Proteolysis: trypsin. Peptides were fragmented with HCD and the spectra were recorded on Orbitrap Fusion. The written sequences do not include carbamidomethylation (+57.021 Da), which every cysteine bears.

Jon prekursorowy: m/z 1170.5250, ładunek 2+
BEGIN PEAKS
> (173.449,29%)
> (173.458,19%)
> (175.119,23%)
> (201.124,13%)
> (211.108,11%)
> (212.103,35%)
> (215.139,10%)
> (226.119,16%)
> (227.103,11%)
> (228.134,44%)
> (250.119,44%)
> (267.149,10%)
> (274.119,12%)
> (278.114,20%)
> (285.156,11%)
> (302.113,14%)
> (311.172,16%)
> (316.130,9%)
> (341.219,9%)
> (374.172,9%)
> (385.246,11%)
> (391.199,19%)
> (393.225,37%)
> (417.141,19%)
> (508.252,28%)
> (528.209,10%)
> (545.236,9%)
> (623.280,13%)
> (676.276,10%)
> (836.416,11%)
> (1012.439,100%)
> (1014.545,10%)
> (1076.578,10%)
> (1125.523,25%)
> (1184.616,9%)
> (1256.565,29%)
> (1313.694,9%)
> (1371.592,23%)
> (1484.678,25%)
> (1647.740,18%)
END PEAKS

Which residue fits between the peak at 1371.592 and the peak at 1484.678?
The spacing comes out at 113.086. That corresponds to leucine or isoleucine (L/I), residue mass 113.084.

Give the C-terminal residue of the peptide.
It is arginine (R).

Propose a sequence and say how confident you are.
NYLGNMYLDMLPYEDDFAR - secure

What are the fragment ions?
175.119 (y1), 250.119 (a2), 278.114 (b2), 285.156 (LGN internal), 374.172 (b3-NH3), 391.199 (b3), 393.225 (y3), 508.252 (y4), 545.236 (b5-NH3), 623.280 (y5), 676.276 (b6-NH3), 1012.439 (y8), 1125.523 (y9), 1256.565 (y10), 1371.592 (y11), 1484.678 (y12), 1647.740 (y13)

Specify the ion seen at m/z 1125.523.
The peak at m/z 1125.523 is the ion y9, which here means the last 9 residues (LPYEDDFAR), charge 1+.